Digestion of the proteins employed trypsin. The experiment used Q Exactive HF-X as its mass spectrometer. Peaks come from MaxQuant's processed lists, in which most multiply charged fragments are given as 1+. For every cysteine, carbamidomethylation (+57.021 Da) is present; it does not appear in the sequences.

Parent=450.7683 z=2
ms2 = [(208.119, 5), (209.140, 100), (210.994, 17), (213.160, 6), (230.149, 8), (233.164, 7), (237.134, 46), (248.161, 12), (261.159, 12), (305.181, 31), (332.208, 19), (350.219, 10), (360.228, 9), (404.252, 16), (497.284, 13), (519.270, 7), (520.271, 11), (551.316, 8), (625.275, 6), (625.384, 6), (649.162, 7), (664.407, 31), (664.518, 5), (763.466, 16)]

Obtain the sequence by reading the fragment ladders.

The uncharged mass of the precursor at m/z 450.7683 (2+) is 899.522 Da.

The y ions, taken from the C-terminus, build up from water plus a proton (19.018):
y2 248.161: +229.143 = maybe K + T; order not shown
y3 305.181: +57.020 = G
y4 404.252: +99.071 = V
y5 551.316: +147.064 = F
y6 664.407: +113.091 = L/I
y7 763.466: +99.059 = V
Spacing between the final y ion and MH+: 137.06 = H

b series (read from the N-terminus; start 1.007, a proton):
b2 237.134: +236.127 = maybe H + V; order not shown
b3 350.219: +113.085 = L/I
b4 497.284: +147.065 = F

What the steps support is HVLFVG<gap 229.143>; they leave the rest open. L stands for leucine or isoleucine, which have the same mass.

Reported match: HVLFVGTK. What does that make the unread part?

TK weighs 229.143, for the gap of 229.143.
Total: 899.523 Da calculated, 899.522 Da from the precursor.

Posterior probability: 99%
Labelled peaks: 209.140 [a2], 213.160 [VL internal], 230.149 [y2-18], 233.164 [LF-28 internal], 237.134 [b2], 248.161 [y2], 261.159 [LF internal], 305.181 [y3], 332.208 [b3-18], 350.219 [b3], 360.228 [VLF internal], 404.252 [y4], 497.284 [b4], 551.316 [y5], 664.407 [y6], 763.466 [y7]